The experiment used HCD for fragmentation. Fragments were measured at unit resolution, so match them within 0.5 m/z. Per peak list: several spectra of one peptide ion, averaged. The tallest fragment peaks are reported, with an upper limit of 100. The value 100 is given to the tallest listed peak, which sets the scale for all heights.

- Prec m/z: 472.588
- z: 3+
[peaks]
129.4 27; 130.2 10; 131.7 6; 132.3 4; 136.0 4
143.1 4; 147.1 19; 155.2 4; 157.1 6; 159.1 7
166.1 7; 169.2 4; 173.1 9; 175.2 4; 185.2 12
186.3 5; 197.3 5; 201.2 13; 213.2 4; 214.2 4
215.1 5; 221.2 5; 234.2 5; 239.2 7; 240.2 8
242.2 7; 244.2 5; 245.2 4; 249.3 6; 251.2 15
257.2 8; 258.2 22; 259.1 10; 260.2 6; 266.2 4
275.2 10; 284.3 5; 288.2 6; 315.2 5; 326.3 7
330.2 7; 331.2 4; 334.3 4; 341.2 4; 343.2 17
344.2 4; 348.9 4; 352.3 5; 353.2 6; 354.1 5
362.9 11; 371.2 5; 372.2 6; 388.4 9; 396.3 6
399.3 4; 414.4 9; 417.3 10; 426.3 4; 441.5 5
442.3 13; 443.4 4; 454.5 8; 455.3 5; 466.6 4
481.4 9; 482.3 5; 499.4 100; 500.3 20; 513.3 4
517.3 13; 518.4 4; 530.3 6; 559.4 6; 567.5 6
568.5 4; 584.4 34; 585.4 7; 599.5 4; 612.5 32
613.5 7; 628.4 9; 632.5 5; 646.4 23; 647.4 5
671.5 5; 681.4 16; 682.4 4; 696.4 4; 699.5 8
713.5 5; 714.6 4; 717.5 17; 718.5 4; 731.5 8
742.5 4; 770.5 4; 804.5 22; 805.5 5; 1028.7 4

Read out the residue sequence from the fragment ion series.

Precursor m/z 472.588, charge 3+, neutral mass 1414.742 Da.

y ions, from the C-terminus, starting at water plus a proton (19.018):
y1 147.1: +128.1 = K/Q
y2 275.2: +128.1 = K/Q
y3 388.4: +113.2 = L/I
y4 517.3: +128.9 = E
y5 646.4: +129.1 = E
y6 717.5: +71.1 = A
y7 804.5: +87.0 = S
Delta mass, final y ion to intact peptide (MH+): 611.2 = an unread stretch

Starting from a proton (1.007), the b series reads from the N-terminus:
b2 214.2: +213.2 = a gap that could be G + R, or N + V
b3 343.2: +129.0 = E
b4 442.3: +99.1 = V
b5 499.4: +57.1 = G
b6 612.5: +113.1 = L/I
b7 699.5: +87.0 = S
b8 770.5: +71.0 = A

The steps fix [213.2 Da]EVGLSAEEL(K/Q)(K/Q), where a mass stands for residues that they leave open. L is written for L/I.

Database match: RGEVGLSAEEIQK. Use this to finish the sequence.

213.2: RG, 213.123 by calculation
Its calculated mass is 1414.742 Da, and the precursor gives 1414.742.

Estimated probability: 0.99
Ion assignments:
  147.1 y1
  214.2 b2
  257.2 y2-H2O
  258.2 y2-NH3
  275.2 y2
  315.2 a3
  343.2 b3
  388.4 y3
  442.3 b4
  443.4 b4 M+1
  481.4 b5-H2O
  499.4 b5
  517.3 y4
  518.4 y4 M+1
  584.4 a6
  612.5 b6
  613.5 b6 M+1
  628.4 y5-H2O
  646.4 y5
  647.4 y5 M+1
  681.4 b7-H2O
  699.5 b7
  717.5 y6
  718.5 y6 M+1
  770.5 b8
  804.5 y7
  805.5 y7 M+1